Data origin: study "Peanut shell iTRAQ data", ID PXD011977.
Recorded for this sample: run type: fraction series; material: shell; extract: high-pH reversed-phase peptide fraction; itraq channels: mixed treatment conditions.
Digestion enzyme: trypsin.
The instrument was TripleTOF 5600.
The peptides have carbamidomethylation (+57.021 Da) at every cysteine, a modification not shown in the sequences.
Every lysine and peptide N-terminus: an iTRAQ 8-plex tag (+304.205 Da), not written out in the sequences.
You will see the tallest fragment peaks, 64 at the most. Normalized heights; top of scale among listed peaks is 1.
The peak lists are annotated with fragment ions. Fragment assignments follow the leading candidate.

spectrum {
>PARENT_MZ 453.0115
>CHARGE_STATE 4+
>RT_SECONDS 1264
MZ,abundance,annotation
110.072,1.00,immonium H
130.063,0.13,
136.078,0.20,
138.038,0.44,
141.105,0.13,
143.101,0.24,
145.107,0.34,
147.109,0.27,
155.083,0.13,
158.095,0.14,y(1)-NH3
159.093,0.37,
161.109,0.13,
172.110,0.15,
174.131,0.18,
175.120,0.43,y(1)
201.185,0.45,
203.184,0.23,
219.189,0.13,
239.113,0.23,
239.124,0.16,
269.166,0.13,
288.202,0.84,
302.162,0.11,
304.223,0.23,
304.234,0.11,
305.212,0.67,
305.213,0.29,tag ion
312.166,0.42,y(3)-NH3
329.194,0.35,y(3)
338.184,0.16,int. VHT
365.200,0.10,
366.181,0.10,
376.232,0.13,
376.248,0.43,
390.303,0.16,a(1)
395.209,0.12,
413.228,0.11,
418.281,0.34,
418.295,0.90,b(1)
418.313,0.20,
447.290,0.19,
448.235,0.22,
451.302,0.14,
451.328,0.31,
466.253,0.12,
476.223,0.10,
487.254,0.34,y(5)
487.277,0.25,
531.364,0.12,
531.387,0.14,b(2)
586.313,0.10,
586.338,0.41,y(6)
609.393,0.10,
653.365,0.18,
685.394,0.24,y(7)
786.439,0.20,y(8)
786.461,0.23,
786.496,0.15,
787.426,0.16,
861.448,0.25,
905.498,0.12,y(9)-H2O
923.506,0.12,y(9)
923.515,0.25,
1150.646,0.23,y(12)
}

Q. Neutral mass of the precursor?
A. From (m/z − 1.00728) × 4 we get 1808.017 Da.

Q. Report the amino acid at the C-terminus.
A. It is arginine (R).

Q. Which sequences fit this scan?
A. ILQAGVHTVVGTPGR (secure, 99%)

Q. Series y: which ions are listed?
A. y1, y3, y5, y6, y7, y8, y9 and y12.